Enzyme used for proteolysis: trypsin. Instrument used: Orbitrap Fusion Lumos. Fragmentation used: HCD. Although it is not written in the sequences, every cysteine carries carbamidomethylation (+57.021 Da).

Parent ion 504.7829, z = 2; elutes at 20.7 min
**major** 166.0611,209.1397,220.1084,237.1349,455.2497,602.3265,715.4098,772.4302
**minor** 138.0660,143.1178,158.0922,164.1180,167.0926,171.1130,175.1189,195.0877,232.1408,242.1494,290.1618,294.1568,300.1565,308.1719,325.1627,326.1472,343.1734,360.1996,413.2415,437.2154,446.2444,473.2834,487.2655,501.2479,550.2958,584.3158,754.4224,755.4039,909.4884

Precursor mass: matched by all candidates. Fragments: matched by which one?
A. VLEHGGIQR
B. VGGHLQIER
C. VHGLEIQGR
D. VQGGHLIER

Option C.

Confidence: 0.99
Peak assignments:
| m/z | ion |
|---|---|
| 175.1189 | y1 |
| 232.1408 | y2 |
| 360.1996 | y3 |
| 473.2834 | y4 |
| 602.3265 | y5 |
| 715.4098 | y6 |
| 772.4302 | y7 |
| 909.4884 | y8 |
| 455.2497 | y8^2 |
| 237.1349 | b2 |
| 294.1568 | b3 |
| 158.0922 | y1-17 |
| 343.1734 | y3-17 |
| 584.3158 | y5-18 |
| 754.4224 | y7-18 |
| 755.4039 | y7-17 |
| 446.2444 | y8-18^2 |
| 209.1397 | a2 |
| 143.1178 | internal-GL-28 |
| 167.0926 | internal-HG-28 |
| 171.1130 | internal-GL |
| 195.0877 | internal-HG |
| 242.1494 | internal-IQ |
| 300.1565 | internal-GLE |
| 308.1719 | internal-HGL |
| 413.2415 | internal-GLEI |
| 437.2154 | internal-HGLE |